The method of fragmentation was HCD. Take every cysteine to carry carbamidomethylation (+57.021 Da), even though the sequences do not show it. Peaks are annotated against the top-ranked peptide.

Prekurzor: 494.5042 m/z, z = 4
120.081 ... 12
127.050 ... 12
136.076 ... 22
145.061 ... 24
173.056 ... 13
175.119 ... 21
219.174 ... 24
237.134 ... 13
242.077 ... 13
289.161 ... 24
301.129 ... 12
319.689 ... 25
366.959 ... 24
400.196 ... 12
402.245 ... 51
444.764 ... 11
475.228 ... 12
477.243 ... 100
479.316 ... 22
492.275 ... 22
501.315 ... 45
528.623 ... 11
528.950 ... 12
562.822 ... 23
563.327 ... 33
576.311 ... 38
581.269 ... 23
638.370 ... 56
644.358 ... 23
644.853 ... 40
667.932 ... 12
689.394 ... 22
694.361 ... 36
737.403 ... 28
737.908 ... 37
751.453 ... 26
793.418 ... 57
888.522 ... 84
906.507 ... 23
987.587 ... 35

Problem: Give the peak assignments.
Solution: 175.119 [y1]; 289.161 [y3]; 402.245 [y4]; 501.315 [y5]; 638.370 [y6]; 319.689 [y6^2+]; 751.453 [y7]; 888.522 [y8]; 444.764 [y8^2+]; 987.587 [y9]; 562.822 [y10^2+]; 644.358 [y11^2+]; 737.403 [y13^2+]; 145.061 [b2]; 127.050 [b2-18]; 242.077 [b3-18]; 173.056 [int. DG]; 237.134 [int. HV]; 301.129 [int. YH]; 400.196 [int. VYH]; 136.076 [imm Y]; 737.908 [y13^2+ iso1]

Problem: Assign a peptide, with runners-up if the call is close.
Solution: GSDGGQSVYHVHLHVLGGR
How sure: almost certain